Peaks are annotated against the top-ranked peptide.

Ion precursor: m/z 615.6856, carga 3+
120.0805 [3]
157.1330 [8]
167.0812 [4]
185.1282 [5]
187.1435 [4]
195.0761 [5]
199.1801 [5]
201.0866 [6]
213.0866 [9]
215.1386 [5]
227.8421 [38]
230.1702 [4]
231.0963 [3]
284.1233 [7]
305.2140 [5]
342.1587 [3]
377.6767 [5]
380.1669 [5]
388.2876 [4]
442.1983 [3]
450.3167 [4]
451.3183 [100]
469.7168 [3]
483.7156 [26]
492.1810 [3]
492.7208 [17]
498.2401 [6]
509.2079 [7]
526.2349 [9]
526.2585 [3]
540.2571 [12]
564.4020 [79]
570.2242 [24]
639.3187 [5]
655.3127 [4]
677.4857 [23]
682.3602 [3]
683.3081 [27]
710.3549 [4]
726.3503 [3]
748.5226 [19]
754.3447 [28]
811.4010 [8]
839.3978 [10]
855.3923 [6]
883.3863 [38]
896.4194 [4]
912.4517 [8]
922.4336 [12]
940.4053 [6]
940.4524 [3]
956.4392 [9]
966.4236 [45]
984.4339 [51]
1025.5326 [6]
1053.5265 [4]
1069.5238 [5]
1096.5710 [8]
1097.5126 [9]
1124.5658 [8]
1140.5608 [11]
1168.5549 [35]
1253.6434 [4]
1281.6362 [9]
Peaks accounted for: {"451.3183": "y1 +K(tmtpro)", "564.4020": "y2 +L", "677.4857": "y3 +L", "748.5226": "y4 +A", "1097.5126": "b6", "1168.5549": "b7 +A", "1281.6362": "b8 +L", "540.2571": "b6-H2O^2", "1069.5238": "a6", "1140.5608": "a7", "1253.6434": "a8", "305.2140": "tag ion"}
Possible peptides:
1. (tmtpro)-RNLC(triox)EEALLK(tmtpro) | unlikely, 25%

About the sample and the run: The sample under study is from Homo sapiens. Cell pellets lysed in guanidine HCl, reduced, alkylated, LysC/trypsin digested, TMTpro 18-plex labelled and pooled; TiO2 phosphopeptide enrichment with flow-through kept; high-pH reversed-phase fractionation; Orbitrap LC-MS/MS with HCD MS2. Recorded for this sample: method: TMTpro 18-plex, Orbitrap HCD MS2. Protease for the digest: trypsin. Ion dissociation was performed by HCD.